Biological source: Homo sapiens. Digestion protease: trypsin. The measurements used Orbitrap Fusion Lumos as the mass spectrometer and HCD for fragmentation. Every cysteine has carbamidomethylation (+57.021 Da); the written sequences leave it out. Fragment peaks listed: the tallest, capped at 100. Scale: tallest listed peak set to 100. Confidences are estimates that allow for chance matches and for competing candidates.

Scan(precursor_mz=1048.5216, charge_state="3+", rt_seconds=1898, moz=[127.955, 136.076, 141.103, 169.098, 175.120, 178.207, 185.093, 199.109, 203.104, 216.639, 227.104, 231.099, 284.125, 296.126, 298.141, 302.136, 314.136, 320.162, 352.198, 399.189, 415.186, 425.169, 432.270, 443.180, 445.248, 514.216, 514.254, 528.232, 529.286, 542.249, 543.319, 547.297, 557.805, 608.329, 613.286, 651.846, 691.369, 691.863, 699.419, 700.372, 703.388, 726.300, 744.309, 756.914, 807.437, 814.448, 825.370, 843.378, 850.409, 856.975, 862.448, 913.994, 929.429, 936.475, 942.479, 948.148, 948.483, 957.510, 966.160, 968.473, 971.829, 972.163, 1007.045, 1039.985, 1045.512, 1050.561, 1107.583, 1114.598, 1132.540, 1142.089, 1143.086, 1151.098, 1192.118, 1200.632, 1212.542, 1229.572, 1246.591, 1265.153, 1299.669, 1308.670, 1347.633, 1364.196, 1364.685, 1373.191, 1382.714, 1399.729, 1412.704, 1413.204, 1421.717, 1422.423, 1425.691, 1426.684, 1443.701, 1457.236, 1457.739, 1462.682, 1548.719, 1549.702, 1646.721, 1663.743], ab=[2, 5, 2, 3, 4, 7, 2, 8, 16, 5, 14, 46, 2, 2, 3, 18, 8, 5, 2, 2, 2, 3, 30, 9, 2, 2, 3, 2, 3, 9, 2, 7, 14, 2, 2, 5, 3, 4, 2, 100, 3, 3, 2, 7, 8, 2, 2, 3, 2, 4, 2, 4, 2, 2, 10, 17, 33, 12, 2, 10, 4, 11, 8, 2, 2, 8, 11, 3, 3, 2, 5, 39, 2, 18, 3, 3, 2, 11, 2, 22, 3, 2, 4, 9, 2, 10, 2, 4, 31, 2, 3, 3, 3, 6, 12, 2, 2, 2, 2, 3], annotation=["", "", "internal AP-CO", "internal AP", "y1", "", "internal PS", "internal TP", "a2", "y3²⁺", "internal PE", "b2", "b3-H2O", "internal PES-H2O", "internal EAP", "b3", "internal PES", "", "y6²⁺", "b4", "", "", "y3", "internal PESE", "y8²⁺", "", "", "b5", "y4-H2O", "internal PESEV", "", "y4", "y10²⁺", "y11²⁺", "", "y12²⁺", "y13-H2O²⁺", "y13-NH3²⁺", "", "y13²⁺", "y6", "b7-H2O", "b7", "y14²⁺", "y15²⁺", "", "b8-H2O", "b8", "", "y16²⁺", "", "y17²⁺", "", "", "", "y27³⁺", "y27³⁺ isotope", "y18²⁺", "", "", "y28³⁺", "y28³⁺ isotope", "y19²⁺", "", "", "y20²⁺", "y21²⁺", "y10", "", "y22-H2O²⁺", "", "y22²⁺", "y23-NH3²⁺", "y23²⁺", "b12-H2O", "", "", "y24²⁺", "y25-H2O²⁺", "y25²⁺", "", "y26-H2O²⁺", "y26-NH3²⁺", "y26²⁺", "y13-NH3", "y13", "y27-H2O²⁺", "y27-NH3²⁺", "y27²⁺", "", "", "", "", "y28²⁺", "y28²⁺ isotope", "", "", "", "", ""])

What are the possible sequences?
TEAPESEVSNSVSNVTIPSTPQSVGVN[+0.9840]TRR (confidence 99%)